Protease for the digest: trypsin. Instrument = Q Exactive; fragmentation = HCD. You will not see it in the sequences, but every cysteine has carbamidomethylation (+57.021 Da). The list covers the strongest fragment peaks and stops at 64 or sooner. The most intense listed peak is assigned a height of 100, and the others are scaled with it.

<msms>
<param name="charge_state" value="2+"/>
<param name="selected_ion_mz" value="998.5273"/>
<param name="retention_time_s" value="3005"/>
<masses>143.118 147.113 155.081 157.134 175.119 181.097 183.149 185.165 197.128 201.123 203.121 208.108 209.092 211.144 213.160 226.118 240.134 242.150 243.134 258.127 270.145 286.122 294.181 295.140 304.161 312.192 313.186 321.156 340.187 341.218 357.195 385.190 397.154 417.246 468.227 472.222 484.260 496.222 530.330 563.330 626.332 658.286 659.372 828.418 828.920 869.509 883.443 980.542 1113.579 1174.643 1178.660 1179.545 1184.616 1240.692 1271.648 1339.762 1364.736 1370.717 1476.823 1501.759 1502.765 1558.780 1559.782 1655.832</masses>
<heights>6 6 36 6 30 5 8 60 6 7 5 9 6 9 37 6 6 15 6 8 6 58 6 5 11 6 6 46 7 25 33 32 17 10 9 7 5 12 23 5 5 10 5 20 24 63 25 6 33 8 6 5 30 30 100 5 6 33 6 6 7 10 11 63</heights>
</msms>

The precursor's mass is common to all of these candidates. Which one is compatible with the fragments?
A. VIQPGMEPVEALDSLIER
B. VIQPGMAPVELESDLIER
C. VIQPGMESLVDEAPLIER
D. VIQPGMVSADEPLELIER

Candidate D.

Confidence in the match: secure, 99%
Peak annotations: 155.081 int PG; 175.119 y1; 183.149 int PL-CO; 185.165 a2; 211.144 int PL; 213.160 b2; 226.118 int QP; 242.150 int IQ; 243.134 int LE; 286.122 int PGM; 304.161 y2; 340.187 int EPL; 341.218 b3; 385.190 int PGMV; 417.246 y3; 472.222 int PGMVS; 530.330 y4; 626.332 b6; 659.372 y5; 828.418 y15++; 828.920 y15++ isotope; 869.509 y7; 883.443 y16-H2O++; 980.542 y8-H2O; 1113.579 y9; 1184.616 y10; 1271.648 y11; 1370.717 y12; 1501.759 y13; 1502.765 y13 isotope; 1558.780 y14; 1559.782 y14 isotope; 1655.832 y15